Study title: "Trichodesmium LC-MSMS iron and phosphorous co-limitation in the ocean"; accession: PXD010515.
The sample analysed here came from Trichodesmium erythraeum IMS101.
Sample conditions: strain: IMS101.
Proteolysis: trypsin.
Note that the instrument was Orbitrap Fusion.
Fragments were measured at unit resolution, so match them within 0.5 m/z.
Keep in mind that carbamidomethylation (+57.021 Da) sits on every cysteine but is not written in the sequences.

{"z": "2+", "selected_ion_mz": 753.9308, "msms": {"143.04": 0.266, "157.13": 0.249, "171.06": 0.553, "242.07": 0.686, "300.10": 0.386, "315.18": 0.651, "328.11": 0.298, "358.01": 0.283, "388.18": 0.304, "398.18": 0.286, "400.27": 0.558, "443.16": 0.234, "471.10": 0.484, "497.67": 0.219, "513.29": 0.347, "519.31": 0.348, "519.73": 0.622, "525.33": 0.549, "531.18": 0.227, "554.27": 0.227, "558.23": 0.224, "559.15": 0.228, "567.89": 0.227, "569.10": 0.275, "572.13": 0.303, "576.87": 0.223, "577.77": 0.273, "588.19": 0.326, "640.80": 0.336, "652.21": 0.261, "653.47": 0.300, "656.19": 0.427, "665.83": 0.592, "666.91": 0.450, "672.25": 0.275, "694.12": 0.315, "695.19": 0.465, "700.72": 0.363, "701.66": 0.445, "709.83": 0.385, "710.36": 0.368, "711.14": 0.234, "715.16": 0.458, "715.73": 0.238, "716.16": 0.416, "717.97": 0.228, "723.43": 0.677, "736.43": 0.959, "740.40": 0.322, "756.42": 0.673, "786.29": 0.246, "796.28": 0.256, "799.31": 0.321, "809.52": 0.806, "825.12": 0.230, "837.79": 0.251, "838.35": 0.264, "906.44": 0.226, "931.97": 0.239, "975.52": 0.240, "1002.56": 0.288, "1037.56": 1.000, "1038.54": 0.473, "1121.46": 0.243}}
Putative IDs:
  GLAIDPETGKPIPAK [confident, 99%]
Bonds covered: 8 of 14 | Protein's organism: Trichodesmium erythraeum | Order not shown by the fragments: G1-L2, P6-T8, P11-I12, P13-K15
Fragment ions: 1037.56 -> y10 | 242.07 -> b3 | 315.18 -> y3 | 519.73 -> y10 2+ | 171.06 -> b2 | 525.33 -> y5 | 1038.54 -> y10 M+1 | 710.36 -> y7 | 653.47 -> y6 | 143.04 -> a2 | 567.89 -> y11-H2O 2+ | 576.87 -> y11 2+